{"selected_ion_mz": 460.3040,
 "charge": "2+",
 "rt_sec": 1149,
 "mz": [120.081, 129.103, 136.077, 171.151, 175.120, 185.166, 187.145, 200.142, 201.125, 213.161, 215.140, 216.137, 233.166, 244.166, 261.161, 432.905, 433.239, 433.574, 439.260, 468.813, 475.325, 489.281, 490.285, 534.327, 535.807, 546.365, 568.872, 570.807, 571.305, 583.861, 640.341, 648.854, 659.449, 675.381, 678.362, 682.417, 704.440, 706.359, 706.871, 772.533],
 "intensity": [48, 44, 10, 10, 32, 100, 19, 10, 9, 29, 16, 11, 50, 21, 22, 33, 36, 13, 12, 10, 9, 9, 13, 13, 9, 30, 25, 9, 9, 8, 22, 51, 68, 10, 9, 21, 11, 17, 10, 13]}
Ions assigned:
ion	m/z
F immonium	120.081
y1-H2O+	129.103
a2+	233.166
b2+	261.161
y4+	475.325
y5+	546.365
y6+	659.449
y7+	772.533
Call: FLIALSKK
Confidence: secure, 99%
Mods: none | Calculated mass: 918.5902 Da | Bonds covered: 4 of 7 | Protein match: Na+/Pi-cotransporter protein (DEACI_1305, A0A8S0WF42) | Position in protein: 374-381 | Precursor neutral mass: 918.593 Da | Order taken from the database: L5-K8

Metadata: The sample comes from Acididesulfobacillus acetoxydans. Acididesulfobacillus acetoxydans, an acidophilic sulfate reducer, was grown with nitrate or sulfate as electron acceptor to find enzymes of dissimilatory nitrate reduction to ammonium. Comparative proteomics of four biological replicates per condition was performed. Experimental condition: strain: DSM 29876; material: cells; medium: anoxic basal medium with glycerol and yeast extract; time: mid-exponential phase; treatment: nitrate as electron acceptor (20 mM nitrate). Digested with trypsin. The instrument in this experiment was Orbitrap Exploris 480; ions were fragmented by HCD.